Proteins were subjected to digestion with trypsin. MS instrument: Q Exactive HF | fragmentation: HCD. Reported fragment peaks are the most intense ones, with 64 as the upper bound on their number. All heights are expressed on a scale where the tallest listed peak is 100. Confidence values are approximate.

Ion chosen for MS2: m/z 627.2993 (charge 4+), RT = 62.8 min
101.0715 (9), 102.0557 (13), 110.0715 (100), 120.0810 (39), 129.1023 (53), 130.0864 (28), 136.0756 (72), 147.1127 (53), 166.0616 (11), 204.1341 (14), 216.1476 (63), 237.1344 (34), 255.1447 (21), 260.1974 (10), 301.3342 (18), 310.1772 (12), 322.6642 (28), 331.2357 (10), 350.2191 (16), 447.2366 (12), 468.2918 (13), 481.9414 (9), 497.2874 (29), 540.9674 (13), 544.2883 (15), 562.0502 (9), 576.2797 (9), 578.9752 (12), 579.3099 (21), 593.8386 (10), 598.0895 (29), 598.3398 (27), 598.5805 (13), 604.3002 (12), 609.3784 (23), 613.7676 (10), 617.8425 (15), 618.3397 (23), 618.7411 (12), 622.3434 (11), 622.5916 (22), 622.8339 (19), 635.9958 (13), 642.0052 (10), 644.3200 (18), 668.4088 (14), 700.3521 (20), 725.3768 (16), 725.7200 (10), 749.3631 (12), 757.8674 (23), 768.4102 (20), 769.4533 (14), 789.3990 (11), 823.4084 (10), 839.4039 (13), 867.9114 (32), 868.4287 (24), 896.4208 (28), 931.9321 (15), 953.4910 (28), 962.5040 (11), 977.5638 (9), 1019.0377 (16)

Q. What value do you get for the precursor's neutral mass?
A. It comes to 2505.168 Da, via (m/z − 1.00728) × 4.

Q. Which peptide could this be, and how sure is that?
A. VHLFM(ox)AGGYDDRIPENVEHYK
Confidence: almost certain

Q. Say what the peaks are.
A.
E immonium 102.0557
H immonium 110.0715
F immonium 120.0810
y1-H2O 129.1023
y1-NH3 130.0864
Y immonium 136.0756
y1 147.1127
b2 237.1344
y2 310.1772
b5^2 322.6642
b3 350.2191
y3 447.2366
b4 497.2874
y4 576.2797
b5 644.3200
y11^2 700.3521
y12-NH3^2 749.3631
y12^2 757.8674
y6 789.3990
y13^2 839.4039
y14^2 867.9114
y15^2 896.4208
y16^2 931.9321

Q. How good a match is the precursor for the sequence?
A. By calculation the m/z is 627.3009, which means an error of -2.6 ppm.